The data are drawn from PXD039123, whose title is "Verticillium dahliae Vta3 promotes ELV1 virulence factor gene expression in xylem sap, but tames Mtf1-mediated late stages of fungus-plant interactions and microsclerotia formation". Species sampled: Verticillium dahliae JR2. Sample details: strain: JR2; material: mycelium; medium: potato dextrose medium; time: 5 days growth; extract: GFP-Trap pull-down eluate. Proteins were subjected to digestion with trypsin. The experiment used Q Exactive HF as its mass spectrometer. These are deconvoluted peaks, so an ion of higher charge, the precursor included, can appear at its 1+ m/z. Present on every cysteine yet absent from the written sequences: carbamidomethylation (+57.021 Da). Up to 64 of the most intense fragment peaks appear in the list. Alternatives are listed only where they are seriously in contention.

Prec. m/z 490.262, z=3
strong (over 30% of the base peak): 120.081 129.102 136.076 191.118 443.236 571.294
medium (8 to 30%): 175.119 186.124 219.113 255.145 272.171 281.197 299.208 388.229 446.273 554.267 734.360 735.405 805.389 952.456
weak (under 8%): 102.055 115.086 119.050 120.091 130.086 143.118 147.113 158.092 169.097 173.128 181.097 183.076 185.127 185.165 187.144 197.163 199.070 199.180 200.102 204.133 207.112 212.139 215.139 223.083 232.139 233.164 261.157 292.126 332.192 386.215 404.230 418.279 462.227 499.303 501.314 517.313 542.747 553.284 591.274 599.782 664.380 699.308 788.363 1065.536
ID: AFGKLFAYQGNPR
How sure: 99%
Chemical formula: C69H101N19O17; Matched intensity: 76%; Protein: Elongation factor 1-gamma (BJF96_g5925, A0A2J8CL00); Protein's organism: Verticillium dahliae; Measured neutral mass: 1467.764 Da
Matched peaks: 175.12 = y1, 272.17 = y2, 386.22 = y3, 443.24 = y4, 571.29 = y5, 734.36 = y6, 805.39 = y7, 952.46 = y8, 1065.54 = y9, 219.11 = b2, 404.23 = b4, 517.31 = b5, 664.38 = b6, 158.09 = y1-NH3, 255.15 = y2-NH3, 554.27 = y5-NH3, 788.36 = y7-NH3, 499.30 = b5-H2O, 191.12 = a2, 186.12 = internal-GK, 299.21 = internal-GKL, 446.27 = internal-FGKL, 120.08 = Imm-F, 136.08 = Imm-Y